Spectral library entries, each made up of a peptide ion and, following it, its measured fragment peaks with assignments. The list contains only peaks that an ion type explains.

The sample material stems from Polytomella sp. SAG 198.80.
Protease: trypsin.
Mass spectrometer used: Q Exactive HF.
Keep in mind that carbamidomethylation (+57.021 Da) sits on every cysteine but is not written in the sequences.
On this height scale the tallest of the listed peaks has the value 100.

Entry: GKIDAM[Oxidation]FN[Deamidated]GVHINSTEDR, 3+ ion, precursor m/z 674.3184
<pre>
110.072   11 <imm H>
120.081   11 <imm F>
175.119   10 <y1>
186.124   14 <b2>
486.229   33 <y8++>
564.275   21 <y10++>
607.267   15 <y5>
621.787   28 <y11++>
695.322   22 <y12++>
721.309   100 <y6>
834.391   97 <y7>
886.411   10 <y16-CH4SO++>
918.421   20 <y16++>
971.444   82 <y8>
1242.579   69 <y11>
1389.632   50 <y12>
</pre>
Reliability: confident, 99%